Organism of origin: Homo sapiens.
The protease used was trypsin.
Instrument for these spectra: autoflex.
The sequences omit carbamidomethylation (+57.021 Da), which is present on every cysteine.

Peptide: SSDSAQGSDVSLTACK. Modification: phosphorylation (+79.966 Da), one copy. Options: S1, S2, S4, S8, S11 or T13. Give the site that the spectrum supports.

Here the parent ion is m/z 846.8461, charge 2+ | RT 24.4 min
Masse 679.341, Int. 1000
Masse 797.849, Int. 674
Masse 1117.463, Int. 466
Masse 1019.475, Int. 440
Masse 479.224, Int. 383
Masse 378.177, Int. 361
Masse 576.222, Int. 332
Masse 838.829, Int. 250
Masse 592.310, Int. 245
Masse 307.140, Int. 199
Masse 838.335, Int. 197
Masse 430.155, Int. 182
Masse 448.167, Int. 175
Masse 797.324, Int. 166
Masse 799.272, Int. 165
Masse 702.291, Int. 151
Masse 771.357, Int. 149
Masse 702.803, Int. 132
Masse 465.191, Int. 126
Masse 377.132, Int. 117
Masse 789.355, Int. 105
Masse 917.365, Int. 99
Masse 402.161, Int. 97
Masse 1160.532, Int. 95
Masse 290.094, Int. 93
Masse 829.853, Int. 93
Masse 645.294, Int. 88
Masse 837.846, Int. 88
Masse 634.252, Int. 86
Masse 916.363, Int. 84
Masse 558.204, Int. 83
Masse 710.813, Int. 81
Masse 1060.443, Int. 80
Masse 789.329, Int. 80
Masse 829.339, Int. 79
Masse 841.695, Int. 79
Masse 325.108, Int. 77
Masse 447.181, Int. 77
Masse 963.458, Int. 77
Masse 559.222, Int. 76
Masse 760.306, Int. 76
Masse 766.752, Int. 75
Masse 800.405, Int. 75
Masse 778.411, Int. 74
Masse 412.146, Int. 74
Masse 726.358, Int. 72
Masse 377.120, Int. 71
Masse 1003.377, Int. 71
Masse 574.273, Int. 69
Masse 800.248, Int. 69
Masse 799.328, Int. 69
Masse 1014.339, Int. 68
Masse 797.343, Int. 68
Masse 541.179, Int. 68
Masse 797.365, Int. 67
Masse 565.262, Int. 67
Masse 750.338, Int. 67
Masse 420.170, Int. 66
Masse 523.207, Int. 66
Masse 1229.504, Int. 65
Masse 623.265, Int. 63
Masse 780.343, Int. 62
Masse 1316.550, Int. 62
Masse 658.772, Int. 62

Ion(s) y6 at 679.341, y7 at 778.411 and b8 at 800.248: match for S8, no match for S11. Supporting ion data: b5 at 448.167, b6 at 576.222 and y10 at 1117.463. Fit: S8, not S4. Take y4 at 479.224, y5 at 592.310 and y6 at 679.341: this evidence fits S8 and not T13. The modification is assigned to S8: SSDSAQGS[Phospho]DVSLTACK.

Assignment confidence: 0.99
Fragment assignments:
- b3, 290.094
- y2, 307.140
- b4, 377.132
- y3, 378.177
- internal DSAQ, 402.161
- a5, 420.170
- b5-H2O, 430.155
- b5, 448.167
- y4, 479.224
- y11-H3PO4²⁺, 574.273
- b6, 576.222
- y5, 592.310
- y11²⁺, 623.265
- y12²⁺, 658.772
- y6, 679.341
- y13²⁺, 702.291
- y14-H3PO4²⁺, 710.813
- y7, 778.411
- p-H3PO4²⁺, 797.849
- b8, 800.248
- p-H2O²⁺, 837.846
- p-NH3²⁺, 838.335
- p-NH3²⁺ isotope, 838.829
- b10-H3PO4, 916.363
- b11-H3PO4, 1003.377
- b10, 1014.339
- y10-H3PO4, 1019.475
- y9, 1060.443
- y10, 1117.463
- y12, 1316.550